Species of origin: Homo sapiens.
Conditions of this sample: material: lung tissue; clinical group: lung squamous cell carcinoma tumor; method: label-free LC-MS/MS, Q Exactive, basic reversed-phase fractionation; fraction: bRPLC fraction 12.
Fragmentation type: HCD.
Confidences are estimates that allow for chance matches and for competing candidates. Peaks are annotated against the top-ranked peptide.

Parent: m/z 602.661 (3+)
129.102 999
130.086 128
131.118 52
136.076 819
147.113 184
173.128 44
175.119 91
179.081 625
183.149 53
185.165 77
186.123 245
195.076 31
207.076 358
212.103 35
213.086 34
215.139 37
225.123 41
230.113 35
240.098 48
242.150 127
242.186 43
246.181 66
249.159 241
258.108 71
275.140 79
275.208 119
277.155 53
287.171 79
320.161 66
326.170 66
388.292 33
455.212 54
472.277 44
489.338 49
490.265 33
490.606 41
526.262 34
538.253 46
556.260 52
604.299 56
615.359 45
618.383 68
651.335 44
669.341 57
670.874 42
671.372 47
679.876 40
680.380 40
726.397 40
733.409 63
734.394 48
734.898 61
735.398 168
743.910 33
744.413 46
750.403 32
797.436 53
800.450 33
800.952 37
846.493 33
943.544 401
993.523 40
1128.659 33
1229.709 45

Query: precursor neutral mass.
Applying (m/z − 1.00728) × 3 yields 1804.961 Da.

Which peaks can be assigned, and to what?
y1 147.113
y2 275.208
y3 388.292
y4 489.338
y5 618.383
y6 733.409
y7 846.493
y8 943.544
y8²⁺ 472.277
y10 1128.659
y11 1229.709
y11²⁺ 615.359
y12²⁺ 679.876
y13²⁺ 743.910
y14²⁺ 800.450
b1 207.076
b2 320.161
y1-H2O 129.102
y1-NH3 130.086
y12-H2O²⁺ 670.874
y12-NH3²⁺ 671.372
y13-H2O²⁺ 734.898
y13-NH3²⁺ 735.398
a1 179.081
int. GK 186.123
int. TL 215.139
int. QE-CO 230.113
int. QE-H2O 240.098
int. LQ 242.150
int. LK 242.186
int. QE 258.108
int. TGK 287.171
int. PLD 326.170
int. PLDE 455.212
int. PLDET 556.260
int. PLDETL 669.341
imm. Y 136.076
y12²⁺+i 680.380
y13²⁺+i 744.413
y14²⁺+i 800.952

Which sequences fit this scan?
[Carbamyl]-YLQETGKPLDETLKK (0.99)

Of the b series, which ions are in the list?
b1 and b2.

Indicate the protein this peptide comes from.
Annexin A1 (ANXA1, P04083), residues 84 to 98.

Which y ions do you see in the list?
y1, y2, y3, y4, y5, y6, y7, y8, y10, y11, y12, y13 and y14.